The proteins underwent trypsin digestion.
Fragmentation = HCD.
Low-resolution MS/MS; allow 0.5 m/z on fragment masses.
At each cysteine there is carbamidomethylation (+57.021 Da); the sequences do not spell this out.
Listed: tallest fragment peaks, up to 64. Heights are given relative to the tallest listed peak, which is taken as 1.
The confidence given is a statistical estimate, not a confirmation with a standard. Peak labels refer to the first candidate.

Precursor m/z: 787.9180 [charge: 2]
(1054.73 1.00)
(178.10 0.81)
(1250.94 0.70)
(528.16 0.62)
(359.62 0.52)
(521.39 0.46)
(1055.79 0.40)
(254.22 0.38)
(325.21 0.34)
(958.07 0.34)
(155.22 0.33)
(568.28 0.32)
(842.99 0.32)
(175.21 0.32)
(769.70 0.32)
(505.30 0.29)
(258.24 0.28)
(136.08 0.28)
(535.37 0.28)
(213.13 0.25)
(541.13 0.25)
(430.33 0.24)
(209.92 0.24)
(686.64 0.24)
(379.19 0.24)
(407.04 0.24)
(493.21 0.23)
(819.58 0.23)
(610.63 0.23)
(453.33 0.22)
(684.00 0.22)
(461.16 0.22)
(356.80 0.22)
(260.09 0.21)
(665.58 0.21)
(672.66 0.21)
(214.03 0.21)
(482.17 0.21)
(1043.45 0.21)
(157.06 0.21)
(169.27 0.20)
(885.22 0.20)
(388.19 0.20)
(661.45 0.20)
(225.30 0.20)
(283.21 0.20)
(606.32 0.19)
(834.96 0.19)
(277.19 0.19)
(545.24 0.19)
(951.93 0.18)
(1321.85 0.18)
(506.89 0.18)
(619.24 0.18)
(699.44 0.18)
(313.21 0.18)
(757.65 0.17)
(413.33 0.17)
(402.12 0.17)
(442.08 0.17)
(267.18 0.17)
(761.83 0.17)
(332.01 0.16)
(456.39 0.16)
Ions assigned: 1054.73 = y11; 1250.94 = y13; 528.16 = y11 2+; 521.39 = b6; 1055.79 = y11 isotope; 254.22 = b3; 325.21 = b4; 155.22 = b2; 175.21 = y1; 430.33 = y4; 661.45 = y14 2+; 1321.85 = y14; 413.33 = y4-NH3
Peptide call: GPVAPVPGQGEGVPSAR
P(correct): 0.90
Also possible: none
Modifications: none
Chemical formula: C68H111N21O22
Calculated monoisotopic mass: 1573.8213 Da
Precursor error: +0.1 ppm
Explained intensity: 31%
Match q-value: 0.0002
Organism: Deinococcus radiodurans
Measured neutral mass: 1573.821 Da